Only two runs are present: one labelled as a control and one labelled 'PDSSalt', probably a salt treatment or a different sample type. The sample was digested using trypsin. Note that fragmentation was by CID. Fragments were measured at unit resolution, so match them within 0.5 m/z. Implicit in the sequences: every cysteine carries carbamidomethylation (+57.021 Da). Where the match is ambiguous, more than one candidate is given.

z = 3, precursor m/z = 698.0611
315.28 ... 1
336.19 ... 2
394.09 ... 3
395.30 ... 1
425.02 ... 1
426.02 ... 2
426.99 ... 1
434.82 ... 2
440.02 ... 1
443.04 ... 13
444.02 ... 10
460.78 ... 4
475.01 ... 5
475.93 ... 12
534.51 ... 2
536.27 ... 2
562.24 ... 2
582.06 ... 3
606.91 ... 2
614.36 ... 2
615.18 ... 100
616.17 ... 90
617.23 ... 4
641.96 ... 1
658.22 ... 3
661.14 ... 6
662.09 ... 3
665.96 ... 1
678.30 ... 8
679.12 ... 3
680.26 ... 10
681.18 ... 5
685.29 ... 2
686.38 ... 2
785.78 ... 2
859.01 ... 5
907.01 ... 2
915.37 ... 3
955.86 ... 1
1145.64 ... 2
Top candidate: DFLELSNLLVGNVGLIFTK
Certainty: 0.90
Modified residues: none | Theoretical neutral mass: 2091.1616 Da | Error: -0.1 ppm | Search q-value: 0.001 | Precursor neutral mass: 2091.161 Da | Residues the ladder does not order: D1-L3, E4-V10, G11-N12, G14-K19
Peak annotations:
315.28 ... 1 ?
336.19 ... 2 ?
394.09 ... 3 ?
395.30 ... 1 ?
425.02 ... 1 ?
426.02 ... 2 ?
426.99 ... 1 ?
434.82 ... 2 ?
440.02 ... 1 ?
443.04 ... 13 ?
444.02 ... 10 ?
460.78 ... 4 ?
475.01 ... 5 y9²⁺
475.93 ... 12 ?
534.51 ... 2 ?
536.27 ... 2 ?
562.24 ... 2 ?
582.06 ... 3 ?
606.91 ... 2 ?
614.36 ... 2 ?
615.18 ... 100 ?
616.17 ... 90 ?
617.23 ... 4 ?
641.96 ... 1 ?
658.22 ... 3 b12²⁺
661.14 ... 6 ?
662.09 ... 3 ?
665.96 ... 1 ?
678.30 ... 8 y6
679.12 ... 3 y6 iso1
680.26 ... 10 ?
681.18 ... 5 ?
685.29 ... 2 ?
686.38 ... 2 ?
785.78 ... 2 ?
859.01 ... 5 y16²⁺
907.01 ... 2 ?
915.37 ... 3 ?
955.86 ... 1 ?
1145.64 ... 2 ?